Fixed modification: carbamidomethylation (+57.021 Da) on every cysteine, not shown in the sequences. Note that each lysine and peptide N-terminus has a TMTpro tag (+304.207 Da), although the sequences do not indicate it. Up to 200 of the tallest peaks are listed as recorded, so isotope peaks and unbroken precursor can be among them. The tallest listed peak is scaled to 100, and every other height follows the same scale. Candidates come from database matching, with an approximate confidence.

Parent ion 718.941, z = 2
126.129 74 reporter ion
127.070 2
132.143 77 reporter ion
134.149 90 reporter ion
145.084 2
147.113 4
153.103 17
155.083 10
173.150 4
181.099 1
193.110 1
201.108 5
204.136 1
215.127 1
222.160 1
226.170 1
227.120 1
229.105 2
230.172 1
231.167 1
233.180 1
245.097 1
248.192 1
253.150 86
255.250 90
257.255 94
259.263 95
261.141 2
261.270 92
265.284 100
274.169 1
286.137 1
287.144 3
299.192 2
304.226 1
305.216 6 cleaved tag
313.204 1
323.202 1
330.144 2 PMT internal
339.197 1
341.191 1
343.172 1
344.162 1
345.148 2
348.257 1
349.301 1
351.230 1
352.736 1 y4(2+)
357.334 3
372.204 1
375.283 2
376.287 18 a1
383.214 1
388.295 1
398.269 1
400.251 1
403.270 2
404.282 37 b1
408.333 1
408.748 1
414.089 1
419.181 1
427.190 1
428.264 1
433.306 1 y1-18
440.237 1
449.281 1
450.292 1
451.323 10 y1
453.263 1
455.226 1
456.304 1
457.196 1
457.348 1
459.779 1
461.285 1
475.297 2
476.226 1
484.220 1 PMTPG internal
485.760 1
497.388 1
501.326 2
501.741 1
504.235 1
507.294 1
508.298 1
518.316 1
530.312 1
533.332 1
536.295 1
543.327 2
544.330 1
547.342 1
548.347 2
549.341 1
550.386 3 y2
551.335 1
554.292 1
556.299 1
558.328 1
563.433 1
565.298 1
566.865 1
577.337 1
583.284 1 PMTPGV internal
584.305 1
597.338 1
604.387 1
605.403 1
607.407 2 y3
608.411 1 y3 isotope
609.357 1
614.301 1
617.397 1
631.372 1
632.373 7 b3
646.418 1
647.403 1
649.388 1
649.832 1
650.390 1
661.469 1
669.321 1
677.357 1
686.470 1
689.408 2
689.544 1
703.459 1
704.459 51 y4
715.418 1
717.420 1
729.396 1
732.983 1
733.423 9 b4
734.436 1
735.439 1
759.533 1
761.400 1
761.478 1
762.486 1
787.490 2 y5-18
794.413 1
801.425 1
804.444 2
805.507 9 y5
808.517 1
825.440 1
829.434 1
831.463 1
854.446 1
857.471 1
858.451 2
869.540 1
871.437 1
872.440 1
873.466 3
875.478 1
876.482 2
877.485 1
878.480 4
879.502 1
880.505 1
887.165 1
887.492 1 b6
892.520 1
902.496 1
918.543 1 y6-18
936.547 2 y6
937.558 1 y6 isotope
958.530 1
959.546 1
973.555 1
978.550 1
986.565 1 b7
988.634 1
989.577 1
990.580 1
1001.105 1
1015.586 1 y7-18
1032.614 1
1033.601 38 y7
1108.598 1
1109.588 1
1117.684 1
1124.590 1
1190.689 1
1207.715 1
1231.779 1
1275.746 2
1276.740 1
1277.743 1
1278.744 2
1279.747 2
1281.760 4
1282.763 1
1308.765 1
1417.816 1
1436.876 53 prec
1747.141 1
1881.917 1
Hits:
* VPMTPGVK - 99%
PTMs: only the fixed ones | Theoretical neutral mass: 1435.8718 Da | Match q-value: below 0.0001 | Neutral mass: 1435.867 Da

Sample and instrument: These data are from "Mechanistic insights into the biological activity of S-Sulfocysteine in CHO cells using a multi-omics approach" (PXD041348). Biological source: Cricetulus griseus. Proteins were proteolysed with trypsin. Data acquired on timsTOF Pro.